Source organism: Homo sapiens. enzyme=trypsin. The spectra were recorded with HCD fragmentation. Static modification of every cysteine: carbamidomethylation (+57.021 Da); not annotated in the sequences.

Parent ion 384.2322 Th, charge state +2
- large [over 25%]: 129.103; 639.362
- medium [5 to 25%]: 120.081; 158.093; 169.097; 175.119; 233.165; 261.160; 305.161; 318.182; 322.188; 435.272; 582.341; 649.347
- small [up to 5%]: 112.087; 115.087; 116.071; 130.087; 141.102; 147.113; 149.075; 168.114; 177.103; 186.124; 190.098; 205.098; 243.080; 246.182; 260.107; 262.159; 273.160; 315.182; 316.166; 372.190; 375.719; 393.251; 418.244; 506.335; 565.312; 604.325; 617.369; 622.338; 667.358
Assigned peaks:
* 112.087 = R-NH3 immonium
* 120.081 = F immonium
* 158.093 = y1-NH3
* 168.114 = b2-H2O
* 169.097 = b2-NH3
* 175.119 = y1
* 177.103 = int(GF-CO)
* 186.124 = b2
* 205.098 = int(GF)
* 233.165 = int(FL-CO)
* 261.160 = int(FL)
* 305.161 = y2-NH3
* 315.182 = b3-H2O
* 316.166 = b3-NH3
* 318.182 = int(GFL)
* 322.188 = y2
* 375.719 = precursor-NH3++
* 418.244 = y3-NH3
* 435.272 = y3
* 565.312 = y4-NH3
* 582.341 = y4
* 622.338 = y5-NH3
* 639.362 = y5
Candidate: KGFLFR (99%)
PTMs: none; Formula: C38H58N10O7; Monoisotopic mass: 766.4490 Da; Mass error: +1.1 ppm; Share of listed intensity explained: 76%; Bond coverage: 5 of 5; Source protein: Hexokinase-1 (HK1, P19367); Taxon: Homo sapiens; Observed mass: 766.450 Da